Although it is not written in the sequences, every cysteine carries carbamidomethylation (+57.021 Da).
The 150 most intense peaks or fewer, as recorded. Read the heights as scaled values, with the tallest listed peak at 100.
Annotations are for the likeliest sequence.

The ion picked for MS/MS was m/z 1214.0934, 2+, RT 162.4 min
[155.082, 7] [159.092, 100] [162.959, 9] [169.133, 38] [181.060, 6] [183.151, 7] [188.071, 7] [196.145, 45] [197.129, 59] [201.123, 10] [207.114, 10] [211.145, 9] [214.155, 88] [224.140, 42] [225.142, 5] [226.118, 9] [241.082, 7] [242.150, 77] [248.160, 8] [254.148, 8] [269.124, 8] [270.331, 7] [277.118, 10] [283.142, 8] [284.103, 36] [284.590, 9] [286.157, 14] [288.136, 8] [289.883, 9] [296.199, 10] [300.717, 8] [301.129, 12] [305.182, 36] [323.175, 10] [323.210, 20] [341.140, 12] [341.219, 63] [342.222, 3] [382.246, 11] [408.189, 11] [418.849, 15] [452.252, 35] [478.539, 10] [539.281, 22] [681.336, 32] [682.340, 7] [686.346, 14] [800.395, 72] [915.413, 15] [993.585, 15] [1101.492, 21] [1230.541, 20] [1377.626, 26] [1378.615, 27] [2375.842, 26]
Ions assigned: [(248.16, "y2"), (305.18, "y3"), (452.25, "y4"), (539.28, "y5"), (686.35, "y6"), (800.40, "y7"), (915.41, "y8"), (1101.49, "y9"), (1230.54, "y10"), (1377.63, "y11"), (242.15, "b2"), (341.22, "b3"), (224.14, "b2-H2O"), (323.21, "b3-H2O"), (681.34, "b6-NH3"), (214.16, "a2"), (155.08, "GP internal"), (169.13, "PV-CO internal"), (197.13, "PV internal"), (254.15, "GPV internal"), (269.12, "NGP internal"), (277.12, "FE internal"), (286.16, "VW internal"), (301.13, "WN internal"), (159.09, "immonium W"), (225.14, "b2-H2O 13C"), (342.22, "b3 13C"), (682.34, "b6-NH3 13C")]
Call: QIVWNGPVGVFEWDNFSFGTK
Estimated confidence: 99%
Competing matches: nothing close
PTMs: none; Molecular formula: C116H159N27O31; Error: +1.1 ppm; Intensity explained: 71%; Cleavages seen: 12 of 20; Measured neutral mass: 2426.172 Da

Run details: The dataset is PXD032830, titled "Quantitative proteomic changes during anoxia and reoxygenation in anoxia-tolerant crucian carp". Sample conditions: organism: Carassius carassius. Proteins were cut into peptides with trypsin. The data come from Q Exactive.